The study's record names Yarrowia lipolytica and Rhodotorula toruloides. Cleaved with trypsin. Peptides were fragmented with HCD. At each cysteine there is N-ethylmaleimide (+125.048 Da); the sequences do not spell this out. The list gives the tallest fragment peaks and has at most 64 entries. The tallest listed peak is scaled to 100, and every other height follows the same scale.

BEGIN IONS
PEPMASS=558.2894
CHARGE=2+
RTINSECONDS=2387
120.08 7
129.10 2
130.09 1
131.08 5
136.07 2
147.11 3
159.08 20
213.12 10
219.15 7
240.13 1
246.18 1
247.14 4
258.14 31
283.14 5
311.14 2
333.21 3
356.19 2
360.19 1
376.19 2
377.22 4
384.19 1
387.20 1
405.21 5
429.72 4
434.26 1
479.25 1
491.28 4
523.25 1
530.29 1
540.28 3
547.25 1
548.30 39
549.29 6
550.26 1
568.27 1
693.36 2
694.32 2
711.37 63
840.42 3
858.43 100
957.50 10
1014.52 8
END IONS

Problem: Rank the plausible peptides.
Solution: {"TGVFYGGTSVK": "99%"}

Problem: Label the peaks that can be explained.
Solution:
| m/z | ion |
|---|---|
| 120.08 | imm. F |
| 129.10 | y1-H2O |
| 130.09 | y1-NH3 |
| 131.08 | a2 |
| 136.07 | imm. Y |
| 147.11 | y1 |
| 159.08 | b2 |
| 219.15 | internal-VF-CO |
| 240.13 | b3-H2O |
| 246.18 | y2 |
| 247.14 | internal-VF |
| 258.14 | b3 |
| 283.14 | internal-FY-CO |
| 311.14 | internal-FY |
| 333.21 | y3 |
| 356.19 | y7 2+ |
| 377.22 | a4 |
| 387.20 | b4-H2O |
| 405.21 | b4 |
| 429.72 | y8 2+ |
| 434.26 | y4 |
| 479.25 | y9 2+ |
| 491.28 | y5 |
| 530.29 | y6-H2O |
| 540.28 | a5 |
| 548.30 | y6 |
| 549.29 | p-H2O 2+ |
| 550.26 | b5-H2O |
| 568.27 | b5 |
| 693.36 | y7-H2O |
| 711.37 | y7 |
| 840.42 | y8-H2O |
| 858.43 | y8 |
| 957.50 | y9 |
| 1014.52 | y10 |